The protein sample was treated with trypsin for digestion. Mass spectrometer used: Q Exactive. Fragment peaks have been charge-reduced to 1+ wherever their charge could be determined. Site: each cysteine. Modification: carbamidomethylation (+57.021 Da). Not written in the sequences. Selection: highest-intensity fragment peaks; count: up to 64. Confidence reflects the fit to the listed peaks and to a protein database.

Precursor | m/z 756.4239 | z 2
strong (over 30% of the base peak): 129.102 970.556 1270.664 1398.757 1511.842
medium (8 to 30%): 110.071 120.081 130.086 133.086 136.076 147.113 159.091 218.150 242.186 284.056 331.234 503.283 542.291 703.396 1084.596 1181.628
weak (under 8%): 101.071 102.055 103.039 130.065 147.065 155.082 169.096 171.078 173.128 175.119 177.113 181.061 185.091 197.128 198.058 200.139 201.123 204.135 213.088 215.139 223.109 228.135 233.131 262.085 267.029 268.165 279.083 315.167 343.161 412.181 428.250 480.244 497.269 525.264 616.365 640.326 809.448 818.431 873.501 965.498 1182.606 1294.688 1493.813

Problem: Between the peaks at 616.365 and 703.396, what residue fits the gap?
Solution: For a gap of 87.031, the match is serine (S), with residue mass 87.032.

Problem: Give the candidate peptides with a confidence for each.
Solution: IKGENPGLSIGDIAK
Match confidence: 99%

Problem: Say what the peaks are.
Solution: 147.113: y1; 218.150: y2; 331.234: y3; 503.283: y5; 616.365: y6; 703.396: y7; 873.501: y9; 970.556: y10; 1084.596: y11; 1270.664: y13; 1398.757: y14; 242.186: b2; 428.250: b4; 542.291: b5; 809.448: b8; 1181.628: b12; 1294.688: b13; 129.102: y1-H2O; 130.086: y1-NH3; 200.139: y2-H2O; 201.123: y2-NH3; 525.264: b5-NH3; 1511.842: parent; 155.082: internal PG; 268.165: internal PGL; 315.167: internal KGE; 102.055: immonium E

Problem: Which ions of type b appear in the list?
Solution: b2, b4, b5, b8, b12 and b13.

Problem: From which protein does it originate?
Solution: High mobility group box 1b (hmgb1b, X1WFI9), residues 112 to 126.